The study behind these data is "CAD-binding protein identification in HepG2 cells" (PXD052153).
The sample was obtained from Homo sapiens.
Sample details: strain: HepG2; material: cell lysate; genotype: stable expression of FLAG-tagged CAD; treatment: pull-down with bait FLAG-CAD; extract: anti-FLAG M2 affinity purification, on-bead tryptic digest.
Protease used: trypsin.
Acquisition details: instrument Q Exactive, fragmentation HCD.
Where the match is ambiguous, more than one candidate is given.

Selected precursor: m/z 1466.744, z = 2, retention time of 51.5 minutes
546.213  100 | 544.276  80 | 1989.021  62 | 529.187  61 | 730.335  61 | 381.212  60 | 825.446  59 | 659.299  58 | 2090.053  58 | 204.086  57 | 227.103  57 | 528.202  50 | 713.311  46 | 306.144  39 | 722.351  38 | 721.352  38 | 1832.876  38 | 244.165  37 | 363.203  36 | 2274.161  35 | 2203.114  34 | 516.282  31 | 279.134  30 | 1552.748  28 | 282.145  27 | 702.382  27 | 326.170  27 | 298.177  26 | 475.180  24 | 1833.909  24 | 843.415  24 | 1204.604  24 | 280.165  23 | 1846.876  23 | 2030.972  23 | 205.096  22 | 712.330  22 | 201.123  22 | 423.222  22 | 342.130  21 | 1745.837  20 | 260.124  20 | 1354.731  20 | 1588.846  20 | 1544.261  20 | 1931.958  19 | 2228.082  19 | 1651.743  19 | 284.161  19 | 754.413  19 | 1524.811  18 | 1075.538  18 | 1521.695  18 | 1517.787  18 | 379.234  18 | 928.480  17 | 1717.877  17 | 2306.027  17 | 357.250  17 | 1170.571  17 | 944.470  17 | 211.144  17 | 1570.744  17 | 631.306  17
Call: SGTD[Carbamidomethyl]GAIALTGVDEAYTLEEFQHLLPK 35% or none of these 65%
Fragment ions: y2+ = 244.17, y3+ = 357.25, b5+ = 475.18, b6-H2O+ = 528.20, b6+ = 546.21, a7+ = 631.31, b7+ = 659.30, b8-H2O+ = 712.33, b8+ = 730.34, b9+ = 843.42, b10+ = 944.47, y11+ = 1354.73, y12+ = 1517.79, y13+ = 1588.85, y14+ = 1717.88, y15+ = 1832.88, y16+ = 1931.96, y17+ = 1989.02, y18+ = 2090.05, y19+ = 2203.11, y20+ = 2274.16